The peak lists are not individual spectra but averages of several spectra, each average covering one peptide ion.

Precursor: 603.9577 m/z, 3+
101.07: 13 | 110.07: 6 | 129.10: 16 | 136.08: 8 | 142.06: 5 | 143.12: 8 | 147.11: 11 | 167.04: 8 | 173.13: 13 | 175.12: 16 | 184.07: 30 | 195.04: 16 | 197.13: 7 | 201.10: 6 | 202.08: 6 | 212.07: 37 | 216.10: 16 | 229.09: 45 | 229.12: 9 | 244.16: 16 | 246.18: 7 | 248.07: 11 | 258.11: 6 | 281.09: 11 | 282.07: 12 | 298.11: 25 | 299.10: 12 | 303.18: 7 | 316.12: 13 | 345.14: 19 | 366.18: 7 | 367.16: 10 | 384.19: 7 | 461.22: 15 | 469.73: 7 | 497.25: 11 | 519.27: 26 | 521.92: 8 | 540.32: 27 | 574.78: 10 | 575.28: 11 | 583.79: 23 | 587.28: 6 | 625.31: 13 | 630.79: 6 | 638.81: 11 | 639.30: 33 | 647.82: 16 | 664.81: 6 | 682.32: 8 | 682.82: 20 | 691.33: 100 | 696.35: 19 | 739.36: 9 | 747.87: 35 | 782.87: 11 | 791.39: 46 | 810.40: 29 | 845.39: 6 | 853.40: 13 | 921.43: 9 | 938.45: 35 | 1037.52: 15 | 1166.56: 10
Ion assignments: immonium Q = 101.07, immonium H = 110.07, y1 = 175.12, NS-H2O internal = 184.07, a2 = 201.10, NS internal = 202.08, b2-NH3 = 212.07, SQ internal = 216.10, b2 = 229.09, EV internal = 229.12, QE internal = 258.11, b3-H2O = 298.11, b3-NH3 = 299.10, y2 = 303.18, b3 = 316.12, SQE internal = 345.14, y7-NH3 2+ = 461.22, y7 2+ = 469.73, y3 = 497.25, y8 2+ = 519.27, y9-H2O 2+ = 574.78, y9-H2O 2+ isotope = 575.28, y9 2+ = 583.79, y4 = 625.31, y10-H2O 2+ = 638.81, y10-NH3 2+ = 639.30, y10 2+ = 647.82, y11-H2O 2+ = 682.32, y11-NH3 2+ = 682.82, y11 2+ = 691.33, y5 = 696.35, y12-NH3 2+ = 739.36, y12 2+ = 747.87, y13-NH3 2+ = 782.87, y13 2+ = 791.39, y6 = 810.40, y7-NH3 = 921.43, y7 = 938.45, y8 = 1037.52, y9 = 1166.56
Candidate: NNSLSQEVQNAQH[Carbamidomethyl]QR (confidence 0.99)
Modifications: carbamidomethylation on H13; Formula: C71H116N28O28; Intensity explained: 76%; Organism: Escherichia coli; Residues the ladder does not order: none

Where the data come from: The specimen is from Escherichia coli. The fragmentation method was HCD.